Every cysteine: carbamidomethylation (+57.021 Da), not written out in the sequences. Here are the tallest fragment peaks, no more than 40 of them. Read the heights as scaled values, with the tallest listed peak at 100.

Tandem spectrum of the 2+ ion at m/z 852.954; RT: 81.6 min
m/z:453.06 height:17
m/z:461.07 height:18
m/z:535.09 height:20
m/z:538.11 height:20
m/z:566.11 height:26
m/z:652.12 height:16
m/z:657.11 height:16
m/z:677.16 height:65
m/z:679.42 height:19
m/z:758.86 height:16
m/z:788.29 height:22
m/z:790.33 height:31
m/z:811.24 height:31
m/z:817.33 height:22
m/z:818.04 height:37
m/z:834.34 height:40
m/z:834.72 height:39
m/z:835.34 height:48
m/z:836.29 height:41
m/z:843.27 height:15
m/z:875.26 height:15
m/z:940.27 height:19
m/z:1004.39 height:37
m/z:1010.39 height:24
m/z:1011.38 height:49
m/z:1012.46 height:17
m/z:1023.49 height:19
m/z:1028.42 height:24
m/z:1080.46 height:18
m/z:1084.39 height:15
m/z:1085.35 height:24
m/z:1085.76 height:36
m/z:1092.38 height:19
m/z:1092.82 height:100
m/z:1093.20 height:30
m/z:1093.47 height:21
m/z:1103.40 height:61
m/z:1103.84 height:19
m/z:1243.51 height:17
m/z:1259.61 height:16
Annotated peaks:
y7 677.16
y8 790.33
y10 1004.39
y11 1103.40
y13 1259.61
y16^2 758.86
b11 1028.42
b12 1085.35
b11-H2O 1010.39
Ranked matches:
#1 TSIGSGVVTLIGVSDDGK (0.90)
Elemental formula: C72H125N19O28
Explained intensity: 26%
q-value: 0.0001
Observed mass: 1703.893 Da
Residues the ladder does not order: T1-S2, I3-S5, G6-V7, T9-L10, V13-K18

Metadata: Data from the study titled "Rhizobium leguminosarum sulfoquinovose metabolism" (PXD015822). Sample: Rhizobium cf. leguminosarum. The proteins were cleaved with trypsin. The measurements used LTQ Orbitrap Elite as the mass spectrometer and CID for fragmentation. Fragment masses are of low resolution, good to about 0.5 m/z.